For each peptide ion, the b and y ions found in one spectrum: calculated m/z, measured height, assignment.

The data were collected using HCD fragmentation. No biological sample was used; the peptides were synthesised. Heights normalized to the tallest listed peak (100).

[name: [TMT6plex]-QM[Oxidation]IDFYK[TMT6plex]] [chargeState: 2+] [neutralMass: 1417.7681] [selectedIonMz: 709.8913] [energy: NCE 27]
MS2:
[358.23,37.99] [b1]
[376.28,28.00] [y1]
[505.26,18.99] [b2]
[539.34,18.01] [y2]
[618.35,17.00] [b3]
[686.41,100.00] [y3]
[733.38,68.02] [b4]
[801.43,29.00] [y4]
[880.44,13.00] [b5]
[914.52,16.00] [y5]
[1043.51,10.00] [b6]
[1061.55,20.00] [y6]

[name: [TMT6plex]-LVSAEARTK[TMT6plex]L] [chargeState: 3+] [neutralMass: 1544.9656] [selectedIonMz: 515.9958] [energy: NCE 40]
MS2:
[132.10,6.82] [y1]
[343.25,36.35] [b1]
[373.76,2.27] [y4 2+]
[409.28,100.00] [y5 2+]
[442.32,22.73] [b2]
[478.79,6.82] [b7 2+]
[489.36,18.18] [y2]
[529.35,29.54] [b3]
[552.83,9.09] [y8 2+]
[590.41,29.54] [y3]
[600.39,34.08] [b4]
[602.37,22.73] [y9 2+]
[729.43,40.92] [b5]
[1104.66,4.54] [y8]
[1203.73,2.27] [y9]

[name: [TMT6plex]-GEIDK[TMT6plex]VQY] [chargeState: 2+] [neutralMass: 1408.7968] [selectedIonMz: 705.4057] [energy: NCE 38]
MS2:
[287.19,12.00] [b1]
[310.14,2.00] [y2]
[416.23,40.99] [b2]
[501.31,54.00] [b5 2+]
[529.32,20.00] [b3]
[550.84,60.99] [b6 2+]
[614.87,71.00] [b7 2+]
[644.35,100.00] [b4]
[766.47,52.98] [y4]
[881.49,14.00] [y5]
[994.58,9.00] [y6]
[1001.60,4.00] [b5]
[1100.67,2.00] [b6]
[1123.62,4.00] [y7]

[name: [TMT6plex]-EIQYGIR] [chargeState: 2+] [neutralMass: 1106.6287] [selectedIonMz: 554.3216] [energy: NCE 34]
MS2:
[175.12,89.99] [y1]
[288.20,5.00] [y2]
[345.22,7.00] [y3]
[359.21,42.99] [b1]
[472.30,29.00] [b2]
[508.29,11.00] [y4]
[600.36,81.01] [b3]
[636.35,17.00] [y5]
[749.43,43.99] [y6]
[763.42,26.00] [b4]
[820.44,100.00] [b5]
[933.52,32.01] [b6]

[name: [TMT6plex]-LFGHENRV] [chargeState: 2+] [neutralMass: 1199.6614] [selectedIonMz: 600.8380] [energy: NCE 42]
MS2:
[274.19,11.00] [y2]
[327.67,3.00] [y5 2+]
[342.71,52.98] [b4 2+]
[343.25,75.98] [b1]
[356.18,4.00] [y6 2+]
[388.23,64.99] [y3]
[407.23,39.99] [b5 2+]
[429.71,2.00] [y7 2+]
[464.25,23.00] [b6 2+]
[490.32,40.99] [b2]
[517.27,9.00] [y4]
[542.30,12.00] [b7 2+]
[547.34,100.00] [b3]
[654.33,9.00] [y5]
[684.40,41.99] [b4]
[711.35,20.00] [y6]
[813.45,24.00] [b5]
[858.42,36.01] [y7]
[927.49,20.00] [b6]

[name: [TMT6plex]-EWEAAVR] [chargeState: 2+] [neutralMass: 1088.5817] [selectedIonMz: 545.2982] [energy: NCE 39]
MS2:
[175.12,50.78] [y1]
[274.19,2.54] [y2]
[345.22,2.03] [y3]
[359.21,15.73] [b1]
[416.26,14.72] [y4]
[545.29,100.00] [b2]
[674.33,12.18] [b3]
[731.38,7.10] [y6]
[745.37,13.20] [b4]
[816.41,13.20] [b5]
[915.48,3.05] [b6]

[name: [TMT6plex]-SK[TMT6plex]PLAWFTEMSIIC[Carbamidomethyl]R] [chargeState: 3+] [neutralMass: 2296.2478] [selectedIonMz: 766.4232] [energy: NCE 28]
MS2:
[175.12,19.15] [y1]
[317.20,6.38] [b1]
[335.15,8.51] [y2]
[337.73,31.91] [b2 2+]
[386.26,4.25] [b3 2+]
[442.80,46.80] [b4 2+]
[448.23,12.77] [y3]
[478.32,100.00] [b5 2+]
[561.32,10.64] [y4]
[571.36,87.26] [b6 2+]
[644.89,68.07] [b7 2+]
[648.35,29.79] [y5]
[674.46,12.77] [b2]
[695.42,34.03] [b8 2+]
[759.94,46.80] [b9 2+]
[779.39,38.31] [y6]
[825.46,19.15] [b10 2+]
[868.98,23.40] [b11 2+]
[884.60,6.38] [b4]
[908.43,31.91] [y7]
[925.52,6.38] [b12 2+]
[955.63,19.15] [b5]
[982.06,6.38] [b13 2+]
[991.03,6.38] [y14 2+]
[1009.48,68.07] [y8]
[1062.08,6.38] [b14 2+]
[1141.71,8.51] [b6]
[1156.55,48.93] [y9]
[1288.78,4.25] [b7]
[1342.63,27.66] [y10]
[1413.67,14.89] [y11]
[1623.80,14.89] [y13]

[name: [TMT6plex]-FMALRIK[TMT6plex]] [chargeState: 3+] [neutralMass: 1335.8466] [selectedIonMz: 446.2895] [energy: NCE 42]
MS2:
[323.23,3.08] [y3 2+]
[376.28,100.00] [y1]
[377.24,58.45] [b1]
[379.78,3.08] [y4 2+]
[415.29,6.15] [y5 2+]
[424.75,18.46] [b5 2+]
[480.81,12.30] [y6 2+]
[489.36,55.37] [y2]
[508.28,79.98] [b2]
[579.32,79.98] [b3]
[692.40,20.00] [b4]
[829.58,1.54] [y5]
[960.62,3.08] [y6]

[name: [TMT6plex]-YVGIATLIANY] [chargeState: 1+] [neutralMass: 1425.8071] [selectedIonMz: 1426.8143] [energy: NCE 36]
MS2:
[296.12,1.00] [y2]
[393.23,64.99] [b1]
[492.30,43.99] [b2]
[549.32,100.00] [b3]
[662.41,79.98] [b4]
[733.44,83.01] [b5]
[834.49,93.02] [b6]
[947.58,32.01] [b7]
[1060.66,16.00] [b8]
[1131.70,5.00] [b9]
[1245.74,1.00] [b10]

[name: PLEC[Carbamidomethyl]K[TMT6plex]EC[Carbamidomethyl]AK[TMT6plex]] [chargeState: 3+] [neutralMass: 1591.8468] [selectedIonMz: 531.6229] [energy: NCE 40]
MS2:
[211.14,25.00] [b2]
[340.19,7.00] [b3]
[376.28,100.00] [y1]
[447.31,24.00] [y2]
[547.33,18.01] [y5 2+]
[607.34,25.00] [y3]
[627.34,34.01] [y6 2+]
[691.86,48.00] [y7 2+]
[736.39,24.00] [y4]
[748.40,28.00] [y8 2+]

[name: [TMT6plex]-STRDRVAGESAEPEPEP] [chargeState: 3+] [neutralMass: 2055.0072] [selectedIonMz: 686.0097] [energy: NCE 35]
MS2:
[116.07,41.99] [y1]
[245.11,3.00] [y2]
[342.17,18.01] [y3]
[345.19,2.00] [b4 2+]
[568.26,1.00] [y5]
[574.35,1.00] [b3]
[601.33,8.00] [b9 2+]
[644.84,3.00] [b10 2+]
[680.36,10.00] [b11 2+]
[689.38,6.00] [b4]
[744.88,60.99] [b12 2+]
[793.41,7.00] [b13 2+]
[857.93,100.00] [b14 2+]
[906.46,3.00] [b15 2+]
[970.98,36.01] [b16 2+]

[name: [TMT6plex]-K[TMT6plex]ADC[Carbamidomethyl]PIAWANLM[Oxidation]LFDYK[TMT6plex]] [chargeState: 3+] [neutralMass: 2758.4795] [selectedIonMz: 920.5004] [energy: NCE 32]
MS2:
[376.28,17.00] [y1]
[387.25,33.01] [b3 2+]
[467.27,11.00] [b4 2+]
[515.79,14.00] [b5 2+]
[539.34,40.99] [y2]
[572.33,50.98] [b6 2+]
[587.43,2.00] [b1]
[607.85,100.00] [b7 2+]
[654.37,27.00] [y3]
[700.89,37.99] [b8 2+]
[736.41,46.00] [b9 2+]
[773.49,14.00] [b3]
[793.43,49.00] [b10 2+]
[801.43,41.99] [y4]
[849.97,27.00] [b11 2+]
[914.52,30.00] [y5]
[923.49,12.00] [b12 2+]
[933.52,6.00] [b4]
[980.03,4.00] [b13 2+]
[1061.55,9.00] [y6]
[1143.66,7.00] [b6]
[1174.64,3.00] [y7]
[1214.70,12.00] [b7]
[1288.68,5.00] [y8]
[1359.72,3.00] [y9]
[1400.78,3.00] [b8]
[1471.81,2.00] [b9]
[1545.80,2.00] [y10]